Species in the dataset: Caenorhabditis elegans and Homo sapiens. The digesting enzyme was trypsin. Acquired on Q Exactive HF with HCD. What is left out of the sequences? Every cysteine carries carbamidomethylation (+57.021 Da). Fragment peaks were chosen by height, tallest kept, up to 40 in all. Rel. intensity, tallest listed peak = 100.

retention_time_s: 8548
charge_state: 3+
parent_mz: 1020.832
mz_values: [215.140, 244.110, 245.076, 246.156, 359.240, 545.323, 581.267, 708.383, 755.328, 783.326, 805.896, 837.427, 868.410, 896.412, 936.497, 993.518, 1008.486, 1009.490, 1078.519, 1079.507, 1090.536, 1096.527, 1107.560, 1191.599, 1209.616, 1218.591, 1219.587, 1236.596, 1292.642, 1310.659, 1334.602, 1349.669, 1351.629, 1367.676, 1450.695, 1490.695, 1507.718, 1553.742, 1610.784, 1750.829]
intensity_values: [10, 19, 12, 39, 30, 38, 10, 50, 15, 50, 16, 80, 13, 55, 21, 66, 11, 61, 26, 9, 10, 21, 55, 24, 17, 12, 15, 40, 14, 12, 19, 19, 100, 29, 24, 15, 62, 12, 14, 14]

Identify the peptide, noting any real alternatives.
SDLESNHIISLTGWGVDENGVEYWIAR (almost certain, 99%)

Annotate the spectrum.
215.140: internal LT | 244.110: internal GW | 245.076: internal DE | 246.156: y2 | 359.240: y3 | 545.323: y4 | 708.383: y5 | 755.328: a7 | 783.326: b7 | 805.896: b15 2+ | 837.427: y6 | 896.412: b8 | 936.497: y7 | 993.518: y8 | 1009.490: b9 | 1078.519: b10-H2O | 1079.507: b10-NH3 | 1090.536: y9-NH3 | 1096.527: b10 | 1107.560: y9 | 1191.599: b11-H2O | 1209.616: b11 | 1218.591: y10-H2O | 1219.587: y10-NH3 | 1236.596: y10 | 1292.642: b12-H2O | 1310.659: b12 | 1334.602: y11-NH3 | 1349.669: b13-H2O | 1351.629: y11 | 1367.676: b13 | 1450.695: y12 | 1490.695: y13-NH3 | 1507.718: y13 | 1610.784: b15 | 1750.829: y15